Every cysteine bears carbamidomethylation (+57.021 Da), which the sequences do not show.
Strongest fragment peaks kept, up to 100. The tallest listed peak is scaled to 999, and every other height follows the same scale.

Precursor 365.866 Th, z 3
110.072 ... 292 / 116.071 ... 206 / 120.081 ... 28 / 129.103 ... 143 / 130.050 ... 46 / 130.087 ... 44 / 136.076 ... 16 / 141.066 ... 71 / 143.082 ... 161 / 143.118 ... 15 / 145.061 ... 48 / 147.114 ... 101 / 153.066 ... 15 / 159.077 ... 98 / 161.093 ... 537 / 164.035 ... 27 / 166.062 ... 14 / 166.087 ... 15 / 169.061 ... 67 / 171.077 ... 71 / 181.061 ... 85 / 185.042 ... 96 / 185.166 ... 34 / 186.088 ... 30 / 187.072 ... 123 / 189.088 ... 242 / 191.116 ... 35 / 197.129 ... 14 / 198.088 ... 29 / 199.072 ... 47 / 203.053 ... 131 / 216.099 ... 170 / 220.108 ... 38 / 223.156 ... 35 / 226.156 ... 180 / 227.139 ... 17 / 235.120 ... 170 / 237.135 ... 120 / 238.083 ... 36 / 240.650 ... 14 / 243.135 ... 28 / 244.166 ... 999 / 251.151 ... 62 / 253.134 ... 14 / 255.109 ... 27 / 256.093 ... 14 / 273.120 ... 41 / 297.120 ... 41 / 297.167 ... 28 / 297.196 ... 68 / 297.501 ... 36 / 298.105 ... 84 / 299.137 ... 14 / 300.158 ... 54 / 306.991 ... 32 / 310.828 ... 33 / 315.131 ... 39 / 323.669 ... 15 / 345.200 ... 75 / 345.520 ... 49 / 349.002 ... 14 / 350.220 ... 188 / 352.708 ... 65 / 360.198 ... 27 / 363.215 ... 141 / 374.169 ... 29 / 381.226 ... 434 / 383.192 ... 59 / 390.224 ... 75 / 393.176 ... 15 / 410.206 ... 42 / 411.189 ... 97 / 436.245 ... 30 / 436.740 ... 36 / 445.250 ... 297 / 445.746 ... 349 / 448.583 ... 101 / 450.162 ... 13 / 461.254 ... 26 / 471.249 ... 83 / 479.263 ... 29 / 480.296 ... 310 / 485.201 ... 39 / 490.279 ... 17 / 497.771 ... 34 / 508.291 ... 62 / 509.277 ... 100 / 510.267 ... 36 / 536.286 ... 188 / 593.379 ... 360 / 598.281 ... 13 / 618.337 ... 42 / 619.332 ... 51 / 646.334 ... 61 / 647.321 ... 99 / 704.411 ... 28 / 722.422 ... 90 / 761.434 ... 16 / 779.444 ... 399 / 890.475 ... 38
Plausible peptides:
1) TSQGELVHPK 0.99
Chemical formula: C47H78N14O16 | Theoretical neutral mass: 1094.5720 Da | Intensity explained: 70% | Backbone bonds with an ion: 9 of 9 | Protein's organism: Homo sapiens | Observed mass: 1094.576 Da | Residues whose order the peaks leave open: none
Peak annotations: 110.072 immonium H, 129.103 y1-H2O, 130.087 y1-NH3, 147.114 y1, 159.077 int GE-CO, 161.093 a2, 169.061 int GE-H2O, 171.077 b2-H2O, 186.088 int QG, 187.072 int GE, 189.088 b2, 191.116 y3^2, 198.088 int SQ-H2O, 216.099 int SQ, 226.156 y2-H2O, 227.139 y2-NH3, 235.120 int HP, 237.135 int VH, 240.650 y4^2, 243.135 int EL, 244.166 y2, 255.109 int SQG-H2O, 273.120 int SQG, 297.120 int QGE-H2O, 297.196 y5^2, 299.137 b3-H2O, 300.158 int GEL, 315.131 int QGE, 350.220 int LVH, 352.708 y6-H2O^2, 363.215 y3-H2O, 374.169 b4, 381.226 y3, 390.224 y7^2, 445.250 y8-H2O^2, 445.746 y8-NH3^2, 479.263 int ELVH, 480.296 y4, 485.201 b5-H2O, 497.771 y9^2, 593.379 y5, 598.281 b6-H2O, 704.411 y6-H2O, 722.422 y6, 761.434 y7-H2O, 779.444 y7, 890.475 y8-NH3

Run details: Organism(s): Homo sapiens. Dissociation method: HCD.